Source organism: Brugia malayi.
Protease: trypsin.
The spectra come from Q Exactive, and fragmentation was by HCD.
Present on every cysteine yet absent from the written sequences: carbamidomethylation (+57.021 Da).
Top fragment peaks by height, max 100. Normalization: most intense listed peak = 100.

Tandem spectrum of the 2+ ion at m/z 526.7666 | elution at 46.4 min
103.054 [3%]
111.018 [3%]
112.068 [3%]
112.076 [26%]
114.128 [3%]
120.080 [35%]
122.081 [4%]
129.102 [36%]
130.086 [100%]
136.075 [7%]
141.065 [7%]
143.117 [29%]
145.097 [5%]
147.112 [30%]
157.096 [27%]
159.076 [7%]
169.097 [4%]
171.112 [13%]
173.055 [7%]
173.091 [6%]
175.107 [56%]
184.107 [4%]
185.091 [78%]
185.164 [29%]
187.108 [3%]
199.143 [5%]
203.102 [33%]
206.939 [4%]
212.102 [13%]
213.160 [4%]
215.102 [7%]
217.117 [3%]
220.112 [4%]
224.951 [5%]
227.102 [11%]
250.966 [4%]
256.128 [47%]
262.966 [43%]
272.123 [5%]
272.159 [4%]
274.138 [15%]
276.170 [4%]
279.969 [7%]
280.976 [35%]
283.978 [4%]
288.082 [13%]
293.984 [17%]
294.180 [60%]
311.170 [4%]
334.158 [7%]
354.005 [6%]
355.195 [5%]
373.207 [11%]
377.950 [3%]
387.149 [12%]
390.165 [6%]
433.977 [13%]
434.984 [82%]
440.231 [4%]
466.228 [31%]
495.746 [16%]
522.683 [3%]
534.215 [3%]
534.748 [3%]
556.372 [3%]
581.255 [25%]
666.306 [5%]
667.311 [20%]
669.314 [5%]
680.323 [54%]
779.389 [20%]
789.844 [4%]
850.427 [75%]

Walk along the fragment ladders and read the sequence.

The precursor's neutral mass is 1051.519 Da, given m/z 526.7666 and charge 2+.

The y series is read from the C-terminus and starts from water plus a proton (19.018):
y1 147.112: +128.094 = K
y2 294.180: +147.068 = F
y4 466.228: +172.048 = perhaps D + G (order unknown)
y5 581.255: +115.027 = a gap consistent with D
y6 680.323: +99.068 = V
y7 779.389: +99.066 = V
y8 850.427: +71.038 = A
Delta mass, final y ion to intact peptide (MH+): 202.10 = a gap consistent with T + T

b series | from N-terminus | start H+ (1.007):
b2 203.102: +202.095 = perhaps A + M, or T + T (order unknown)
b3 274.138: +71.036 = A
b4 373.207: +99.069 = V

Sequence with mass gaps: [gap 202.095]AVV[gap 115.027][gap 172.048]FK.

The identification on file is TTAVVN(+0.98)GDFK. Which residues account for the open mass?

202.095 = TT (calculated 202.095)
115.027 = N(+0.98) (calculated 115.027)
172.048 = GD (calculated 172.048)
Total: 1051.519 Da calculated, 1051.519 Da from the precursor.

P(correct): 99%
Fragment ions:
y1 147.112
y2 294.180
y4 466.228
y5 581.255
y6 680.323
y7 779.389
y8 850.427
b2 203.102
b3 274.138
b4 373.207
y1-H2O 129.102
y1-NH3 130.086
y2-H2O 276.170
b2-H2O 185.091
b3-H2O 256.128
b4-H2O 355.195
a2 175.107
AV-CO internal 143.117
TA-CO internal 145.097
AV internal 171.112
N(+0.98)G internal 173.055
TA internal 173.091
VN(+0.98)-CO internal 187.108
VV internal 199.143
VN(+0.98) internal 215.102
VN(+0.98)G internal 272.123
TAV internal 272.159
N(+0.98)GD internal 288.082
VN(+0.98)GD internal 387.149
immonium F 120.080